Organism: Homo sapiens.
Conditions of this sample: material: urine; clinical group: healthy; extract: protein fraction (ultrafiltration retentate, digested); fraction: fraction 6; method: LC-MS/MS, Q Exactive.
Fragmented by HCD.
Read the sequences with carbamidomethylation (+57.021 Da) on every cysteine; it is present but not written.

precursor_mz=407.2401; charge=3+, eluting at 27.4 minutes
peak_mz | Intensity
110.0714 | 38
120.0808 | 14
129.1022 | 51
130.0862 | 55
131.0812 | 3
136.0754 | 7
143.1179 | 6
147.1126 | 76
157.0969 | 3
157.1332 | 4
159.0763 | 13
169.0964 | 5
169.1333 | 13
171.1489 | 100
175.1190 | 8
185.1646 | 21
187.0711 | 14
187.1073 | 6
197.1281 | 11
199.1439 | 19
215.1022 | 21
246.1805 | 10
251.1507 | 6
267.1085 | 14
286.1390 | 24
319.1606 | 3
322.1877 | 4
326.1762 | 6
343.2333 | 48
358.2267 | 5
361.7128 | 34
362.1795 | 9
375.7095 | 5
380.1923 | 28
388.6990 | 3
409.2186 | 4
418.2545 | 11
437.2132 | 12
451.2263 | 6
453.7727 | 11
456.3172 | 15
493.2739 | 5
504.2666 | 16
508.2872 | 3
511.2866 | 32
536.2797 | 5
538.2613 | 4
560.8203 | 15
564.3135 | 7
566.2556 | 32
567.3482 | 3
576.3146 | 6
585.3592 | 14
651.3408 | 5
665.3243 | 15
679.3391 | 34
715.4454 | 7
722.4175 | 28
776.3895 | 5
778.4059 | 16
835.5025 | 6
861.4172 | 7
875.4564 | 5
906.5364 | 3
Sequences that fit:
1) VVDALHEIPVK	0.99
Monoisotopic mass: 1218.6972 Da; Cleavages seen: 10 of 10; From protein: Insulin-like growth factor-binding protein 7 (IGFBP7, Q16270); Species: Homo sapiens; Measured neutral mass: 1218.698 Da; Order taken from the database: none
Peak annotations: Imm-H 110.0714 | y1-H2O 129.1022 | y1-NH3 130.0862 | y1 147.1126 | internal DA-CO 159.0763 | internal PV-CO 169.1333 | a2 171.1489 | internal DA 187.0711 | internal VD-CO 187.1073 | internal PV 197.1281 | b2 199.1439 | internal VD 215.1022 | y2 246.1805 | internal LH 251.1507 | internal HE 267.1085 | internal VDA 286.1390 | internal ALH 322.1877 | y3 343.2333 | y6^2 361.7128 | internal LHE-H2O 362.1795 | internal LHE 380.1923 | y7^2 418.2545 | internal DALH 437.2132 | internal ALHE 451.2263 | y8^2 453.7727 | y4 456.3172 | internal LHEI 493.2739 | y9^2 511.2866 | y10^2 560.8203 | y5-H2O 567.3482 | y5 585.3592 | y6 722.4175 | y7 835.5025 | y8 906.5364